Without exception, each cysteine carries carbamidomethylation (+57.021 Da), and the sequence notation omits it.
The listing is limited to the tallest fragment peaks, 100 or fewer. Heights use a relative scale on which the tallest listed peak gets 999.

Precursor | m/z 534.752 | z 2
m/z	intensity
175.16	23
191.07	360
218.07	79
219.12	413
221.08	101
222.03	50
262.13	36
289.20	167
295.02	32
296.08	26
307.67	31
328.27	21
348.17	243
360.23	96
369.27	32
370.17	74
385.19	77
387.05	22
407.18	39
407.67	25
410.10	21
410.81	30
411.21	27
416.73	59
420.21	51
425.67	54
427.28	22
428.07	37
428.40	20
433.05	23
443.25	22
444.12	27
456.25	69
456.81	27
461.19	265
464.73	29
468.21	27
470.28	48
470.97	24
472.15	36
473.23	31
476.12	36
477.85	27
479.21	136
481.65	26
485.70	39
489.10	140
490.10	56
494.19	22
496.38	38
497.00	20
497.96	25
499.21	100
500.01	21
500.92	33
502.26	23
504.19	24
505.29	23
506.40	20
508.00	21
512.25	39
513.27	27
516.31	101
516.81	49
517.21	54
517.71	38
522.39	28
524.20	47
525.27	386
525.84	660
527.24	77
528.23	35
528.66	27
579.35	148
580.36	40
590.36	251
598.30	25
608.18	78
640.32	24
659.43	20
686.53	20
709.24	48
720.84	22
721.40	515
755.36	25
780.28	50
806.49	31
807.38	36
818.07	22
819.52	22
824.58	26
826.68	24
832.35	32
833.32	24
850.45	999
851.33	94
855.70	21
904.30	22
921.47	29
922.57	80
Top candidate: AFEMETAAAK - 99%
Calculated monoisotopic mass: 1067.4957 Da; Matched intensity: 56%; Bonds covered: 8 of 9; Protein: Uncharacterized protein (AB1Y20_001093, A0AB34JCY3); Position in protein: 750-759; Protein's organism: Prymnesium parvum
Peak annotations: 191.07 (a2+), 218.07 (y2+), 219.12 (b2+), 289.20 (y3+), 348.17 (b3+), 360.23 (y4+), 443.25 (y5-H2O+), 461.19 (b4-H2O+ or y5+), 479.21 (b4+), 499.21 (y9++), 525.84 (precursor-H2O++), 590.36 (y6+), 608.18 (b5+), 709.24 (b6+), 721.40 (y7+), 780.28 (b7+), 832.35 (y8-H2O+), 850.45 (y8+)

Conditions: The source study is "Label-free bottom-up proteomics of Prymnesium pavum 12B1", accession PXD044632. Organism of origin: Prymnesium parvum. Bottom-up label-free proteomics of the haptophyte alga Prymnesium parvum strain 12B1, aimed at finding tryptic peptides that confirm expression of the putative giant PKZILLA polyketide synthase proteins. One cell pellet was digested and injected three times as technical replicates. Sample conditions: strain: 12B1; material: lyophilized cell pellet; extract: tryptic peptides (urea/SDS lysate). The peptides come from proteins digested with trypsin. The instrument in this experiment was Orbitrap Fusion; ions were fragmented by CID. Expect fragment mass errors of up to 0.5 m/z.